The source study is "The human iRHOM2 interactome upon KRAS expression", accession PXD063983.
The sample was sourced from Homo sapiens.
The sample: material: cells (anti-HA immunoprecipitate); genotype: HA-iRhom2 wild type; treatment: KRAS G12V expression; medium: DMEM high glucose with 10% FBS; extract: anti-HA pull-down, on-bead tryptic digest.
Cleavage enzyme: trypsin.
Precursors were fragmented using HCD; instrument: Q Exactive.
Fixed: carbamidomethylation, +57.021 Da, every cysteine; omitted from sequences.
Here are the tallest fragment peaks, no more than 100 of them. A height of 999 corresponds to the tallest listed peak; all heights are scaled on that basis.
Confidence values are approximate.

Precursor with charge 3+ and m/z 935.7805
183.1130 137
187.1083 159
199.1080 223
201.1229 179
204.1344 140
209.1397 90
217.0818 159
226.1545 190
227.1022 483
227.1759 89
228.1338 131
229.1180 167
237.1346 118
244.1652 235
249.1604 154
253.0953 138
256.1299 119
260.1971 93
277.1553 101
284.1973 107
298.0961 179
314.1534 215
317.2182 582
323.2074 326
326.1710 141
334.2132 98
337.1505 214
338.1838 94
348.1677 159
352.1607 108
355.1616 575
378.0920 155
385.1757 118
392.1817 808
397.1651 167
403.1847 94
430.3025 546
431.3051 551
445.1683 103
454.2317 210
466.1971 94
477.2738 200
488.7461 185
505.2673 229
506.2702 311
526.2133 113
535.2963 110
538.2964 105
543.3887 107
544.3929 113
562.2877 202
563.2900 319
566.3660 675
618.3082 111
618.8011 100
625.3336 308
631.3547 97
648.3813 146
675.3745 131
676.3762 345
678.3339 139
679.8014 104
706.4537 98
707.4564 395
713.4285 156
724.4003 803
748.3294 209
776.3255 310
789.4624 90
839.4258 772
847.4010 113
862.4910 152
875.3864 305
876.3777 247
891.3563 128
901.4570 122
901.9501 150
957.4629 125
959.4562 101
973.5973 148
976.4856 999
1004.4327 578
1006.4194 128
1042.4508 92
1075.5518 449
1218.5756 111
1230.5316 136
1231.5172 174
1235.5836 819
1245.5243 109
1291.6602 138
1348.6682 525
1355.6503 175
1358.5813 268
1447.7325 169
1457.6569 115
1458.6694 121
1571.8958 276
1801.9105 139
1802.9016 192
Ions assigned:
338.1838  y2 +YR
538.2964  y4 +SI
625.3336  y5 +S
724.4003  y6 +V
839.4258  y7 +D
976.4856  y8 +H
488.7461  y8^2+
1075.5518  y9 +V
1235.5836  y10 +C
1348.6682  y11 +I
1447.7325  y12 +V
1801.9105  y15 +PEQ
901.4570  y15^2+
201.1229  b2 +IS
776.3255  b6
875.3864  b7 +V
1004.4327  b8 +E
1230.5316  b10 +PE
1358.5813  b11 +Q
679.8014  b11^2+
1457.6569  b12 +V
959.4562  y8-17
1218.5756  y10-17
957.4629  y16-17^2+
183.1130  b2-18
314.1534  b3-18
748.3294  a6
847.4010  a7
326.1710  int. VEP
337.1505  int. PEQ-18
352.1607  int. VHD
355.1616  int. PEQ
397.1651  int. CHV
445.1683  int. FCH
454.2317  int. PEQV
1458.6694  b12 13C
1802.9016  y15 13C
Rank 1: ISMFCHVEPEQVICVHDVSSIYR
Reliability: confident
Modifications: only the fixed ones | Calculated mass: 2804.3084 Da | Precursor error: +4.0 ppm | Source protein: CTP synthase 1 (CTPS1, P17812) | Position in protein: 230-252 | Taxon: Homo sapiens